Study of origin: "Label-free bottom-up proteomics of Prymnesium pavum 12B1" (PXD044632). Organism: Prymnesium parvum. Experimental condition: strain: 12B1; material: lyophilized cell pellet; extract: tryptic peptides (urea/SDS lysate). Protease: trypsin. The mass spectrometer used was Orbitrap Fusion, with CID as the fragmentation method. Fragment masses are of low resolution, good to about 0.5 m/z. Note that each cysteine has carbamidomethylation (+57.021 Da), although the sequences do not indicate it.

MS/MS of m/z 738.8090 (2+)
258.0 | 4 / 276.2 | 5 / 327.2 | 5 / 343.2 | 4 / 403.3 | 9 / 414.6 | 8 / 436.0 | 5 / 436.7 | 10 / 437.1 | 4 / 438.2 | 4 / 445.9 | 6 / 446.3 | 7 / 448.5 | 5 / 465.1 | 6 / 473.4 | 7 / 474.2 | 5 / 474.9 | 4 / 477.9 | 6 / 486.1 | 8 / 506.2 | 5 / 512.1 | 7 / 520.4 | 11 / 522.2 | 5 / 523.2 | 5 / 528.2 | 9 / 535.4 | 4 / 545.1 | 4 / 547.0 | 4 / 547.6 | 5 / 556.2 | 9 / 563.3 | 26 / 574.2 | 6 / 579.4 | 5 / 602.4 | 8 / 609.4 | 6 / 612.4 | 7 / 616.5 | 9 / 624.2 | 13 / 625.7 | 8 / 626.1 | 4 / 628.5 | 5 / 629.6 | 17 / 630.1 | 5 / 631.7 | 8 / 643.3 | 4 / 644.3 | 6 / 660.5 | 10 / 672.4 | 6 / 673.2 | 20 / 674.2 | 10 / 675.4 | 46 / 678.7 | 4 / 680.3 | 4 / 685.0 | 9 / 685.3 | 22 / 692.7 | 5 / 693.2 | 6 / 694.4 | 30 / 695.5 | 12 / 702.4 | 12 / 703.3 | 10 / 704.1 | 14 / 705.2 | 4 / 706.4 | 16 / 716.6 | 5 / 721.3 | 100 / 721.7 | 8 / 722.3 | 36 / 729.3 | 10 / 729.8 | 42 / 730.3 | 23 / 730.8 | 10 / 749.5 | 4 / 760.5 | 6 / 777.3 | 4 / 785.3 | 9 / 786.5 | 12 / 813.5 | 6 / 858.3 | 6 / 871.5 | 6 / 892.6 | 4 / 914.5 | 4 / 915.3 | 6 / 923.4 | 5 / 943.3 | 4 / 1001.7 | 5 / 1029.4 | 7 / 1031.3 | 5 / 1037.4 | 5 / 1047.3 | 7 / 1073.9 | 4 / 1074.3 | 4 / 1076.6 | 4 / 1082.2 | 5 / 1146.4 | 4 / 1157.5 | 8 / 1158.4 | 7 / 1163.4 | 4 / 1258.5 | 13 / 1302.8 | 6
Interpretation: RGEAGGGEAEGGETEA
Certainty: 0.99
Mods: none; Elemental formula: C56H89N19O28; Monoisotopic mass: 1475.6124 Da; Precursor error: -6.1 ppm; Matched intensity: 16%; Bonds covered: 8 of 15; Measured neutral mass: 1475.603 Da
Matched peaks: 506.2 y5, 563.3 y6, 343.2 b3, 528.2 b6, 785.3 b9, 914.5 b10, 1157.5 b13, 1258.5 b14, 694.4 b15(2+), 729.8 p-H2O(2+), 1158.4 b13 iso1